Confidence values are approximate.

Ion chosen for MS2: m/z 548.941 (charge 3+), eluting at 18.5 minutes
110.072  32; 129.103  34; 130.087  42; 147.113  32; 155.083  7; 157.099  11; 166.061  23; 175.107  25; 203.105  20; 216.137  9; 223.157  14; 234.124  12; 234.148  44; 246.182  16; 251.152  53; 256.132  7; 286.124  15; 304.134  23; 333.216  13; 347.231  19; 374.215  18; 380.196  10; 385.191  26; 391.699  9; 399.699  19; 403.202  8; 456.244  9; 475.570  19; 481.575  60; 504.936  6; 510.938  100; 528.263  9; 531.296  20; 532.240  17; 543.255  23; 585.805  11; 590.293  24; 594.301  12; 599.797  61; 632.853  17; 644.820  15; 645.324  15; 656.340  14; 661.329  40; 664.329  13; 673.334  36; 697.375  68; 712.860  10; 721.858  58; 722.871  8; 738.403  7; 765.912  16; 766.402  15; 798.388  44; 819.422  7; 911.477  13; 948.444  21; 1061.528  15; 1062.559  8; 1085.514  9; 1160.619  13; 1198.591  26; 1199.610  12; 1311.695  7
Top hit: TTPGTFEIHATDGAAR
Confidence: 0.99
Mods: none | Chemical formula: C70H109N21O25 | Calculated monoisotopic mass: 1643.7903 Da | Intensity explained: 37% | Species: Nitratidesulfovibrio vulgaris | Measured neutral mass: 1643.801 Da | Residues the ladder does not order: F6-E7, T11-D12, G13-R16
Peaks accounted for: 481.575: y14(3+), 721.858: y14(2+), 798.388: y8, 661.329: y7, 673.334: y13(2+), 110.072: imm(H), 175.107: a2, 590.293: y6, 543.255: prec-NH3(3+), 203.105: b2, 399.699: y8(2+), 374.215: y4, 532.240: PGTFE internal, 645.324: PGTFEI internal, 644.820: y12(2+), 911.477: y9, 664.329: y13-H2O(2+), 594.301: y11(2+), 712.860: y14-H2O(2+), 528.263: b10(2+), 456.244: y9(2+), 403.202: PGTF internal, 256.132: TPG internal
Likely interfering peptide: LHEALRADYEIVSK (3+), giving 147.113: y1, 234.148: y2, 251.152: b2, 333.216: y3, 380.196: b3, 738.403: y6, 1198.591: b10

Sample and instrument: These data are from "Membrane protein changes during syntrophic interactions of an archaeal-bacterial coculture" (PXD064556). Organisms in this study: Nitratidesulfovibrio vulgaris str. Hildenborough and Methanococcus maripaludis S2. Sample details: material: whole cells; medium: CCMA medium, anaerobic, 37 °C; time: stationary phase. The digest was prepared with trypsin. The measurements used Orbitrap Exploris 480 as the mass spectrometer and HCD for fragmentation.